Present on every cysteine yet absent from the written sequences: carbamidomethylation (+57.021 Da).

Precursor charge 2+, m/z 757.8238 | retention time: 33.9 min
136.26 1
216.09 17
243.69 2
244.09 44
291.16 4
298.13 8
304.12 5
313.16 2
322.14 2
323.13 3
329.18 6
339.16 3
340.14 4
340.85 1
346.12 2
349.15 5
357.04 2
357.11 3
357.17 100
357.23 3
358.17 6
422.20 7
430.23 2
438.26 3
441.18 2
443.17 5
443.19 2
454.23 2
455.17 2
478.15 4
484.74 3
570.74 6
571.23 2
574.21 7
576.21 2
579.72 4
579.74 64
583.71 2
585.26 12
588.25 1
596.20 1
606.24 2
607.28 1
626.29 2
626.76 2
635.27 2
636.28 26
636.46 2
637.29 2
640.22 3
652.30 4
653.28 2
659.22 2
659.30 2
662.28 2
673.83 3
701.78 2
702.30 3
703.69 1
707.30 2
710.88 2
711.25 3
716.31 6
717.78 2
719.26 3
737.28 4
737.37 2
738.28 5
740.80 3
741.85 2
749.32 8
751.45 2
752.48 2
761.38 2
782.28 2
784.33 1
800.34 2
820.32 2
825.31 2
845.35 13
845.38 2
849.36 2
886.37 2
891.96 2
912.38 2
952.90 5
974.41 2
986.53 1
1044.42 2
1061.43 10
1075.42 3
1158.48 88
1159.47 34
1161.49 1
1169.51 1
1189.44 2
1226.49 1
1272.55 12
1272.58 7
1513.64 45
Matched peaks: 291.16 [y3], 422.20 [y4], 585.26 [y5], 716.31 [y6], 845.35 [y7], 974.41 [y8], 1061.43 [y9], 1158.48 [y10], 579.74 [y10 2+], 636.28 [y11 2+], 244.09 [b2], 357.17 [b3], 454.23 [b4], 570.74 [y10-H2O 2+], 571.23 [y10-NH3 2+], 339.16 [b3-H2O], 340.14 [b3-NH3], 652.30 [b6-H2O], 653.28 [b6-NH3], 912.38 [b8-H2O], 1075.42 [b9-H2O], 329.18 [a3], 749.32 [parent-NH3 2+], 346.12 [int(SEE)], 574.21 [int(PSEEM)], 737.28 [int(PSEEMY)]
Possible identities: {"NELPSEEMYMSGK": "secure, 99%"}
Formula: C63H99N15O24S2 | Theoretical neutral mass: 1513.6429 Da | Error: -6.5 ppm | Matched intensity: 60% | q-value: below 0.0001 | Order taken from the database: N1-E2, S11-K13

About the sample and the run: The proteins had been digested by trypsin.